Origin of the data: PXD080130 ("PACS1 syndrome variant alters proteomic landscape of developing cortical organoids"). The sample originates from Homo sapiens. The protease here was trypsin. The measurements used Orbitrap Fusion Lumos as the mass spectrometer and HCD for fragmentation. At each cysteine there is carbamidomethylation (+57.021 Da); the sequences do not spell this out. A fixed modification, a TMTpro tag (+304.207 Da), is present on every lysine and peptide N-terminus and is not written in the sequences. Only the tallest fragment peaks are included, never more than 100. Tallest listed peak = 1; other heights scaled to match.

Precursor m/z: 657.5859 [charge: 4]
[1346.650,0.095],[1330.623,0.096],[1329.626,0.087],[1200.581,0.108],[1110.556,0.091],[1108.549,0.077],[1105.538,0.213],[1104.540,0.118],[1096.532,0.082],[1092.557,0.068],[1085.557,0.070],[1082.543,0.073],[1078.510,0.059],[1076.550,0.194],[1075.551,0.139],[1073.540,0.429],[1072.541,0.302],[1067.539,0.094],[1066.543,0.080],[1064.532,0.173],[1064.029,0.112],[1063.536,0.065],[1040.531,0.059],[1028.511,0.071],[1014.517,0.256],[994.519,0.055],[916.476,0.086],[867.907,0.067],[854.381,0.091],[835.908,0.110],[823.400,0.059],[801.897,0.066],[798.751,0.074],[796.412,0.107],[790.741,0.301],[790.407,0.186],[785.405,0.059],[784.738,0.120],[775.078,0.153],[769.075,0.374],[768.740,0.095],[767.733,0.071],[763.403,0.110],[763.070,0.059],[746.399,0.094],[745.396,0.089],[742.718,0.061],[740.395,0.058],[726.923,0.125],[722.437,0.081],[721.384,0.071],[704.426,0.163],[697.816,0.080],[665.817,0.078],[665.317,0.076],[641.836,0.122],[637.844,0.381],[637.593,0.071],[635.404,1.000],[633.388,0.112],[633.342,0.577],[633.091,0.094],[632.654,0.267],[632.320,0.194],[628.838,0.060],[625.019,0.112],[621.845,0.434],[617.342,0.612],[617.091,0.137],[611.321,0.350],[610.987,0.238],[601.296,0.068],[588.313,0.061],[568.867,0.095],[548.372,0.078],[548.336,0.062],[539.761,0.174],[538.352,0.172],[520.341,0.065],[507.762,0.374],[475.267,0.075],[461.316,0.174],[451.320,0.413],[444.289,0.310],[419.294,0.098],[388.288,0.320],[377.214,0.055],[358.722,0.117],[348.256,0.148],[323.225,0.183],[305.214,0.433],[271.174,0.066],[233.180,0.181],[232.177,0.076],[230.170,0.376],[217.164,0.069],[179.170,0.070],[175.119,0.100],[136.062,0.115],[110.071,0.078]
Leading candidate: RPM(ox)EEDGEEKS(ph)PSK (99%)
Modifications: oxidation on M3 and phosphorylation on S11
Chemical formula: C89[13C]21H183N22[15N]6O40PS
Calculated monoisotopic mass: 2626.3131 Da
Precursor mass error: +0.5 ppm
Explained intensity: 23%
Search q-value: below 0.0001
Protein match: Interleukin enhancer-binding factor 3 (ILF3, Q12906)
Stretches of unproven order: P2-D6, G7-S11
Identified fragments:
271.174	b_2-NH3^2
305.214	whole tag
451.320	y_1
461.316	b_1
520.341	y_2-H2O
538.352	y_2
539.761	b_6^2
568.867	y_5-H3PO4^2
633.091	precursor-H3PO4^4
633.388	y_6-H3PO4^2
635.404	y_3
704.426	y_4-H3PO4
1014.517	b_6-CH4SO
1078.510	b_6
1200.581	b_8-CH4SO
1329.626	b_9-CH4SO
1330.623	b_9-CH4SO isotope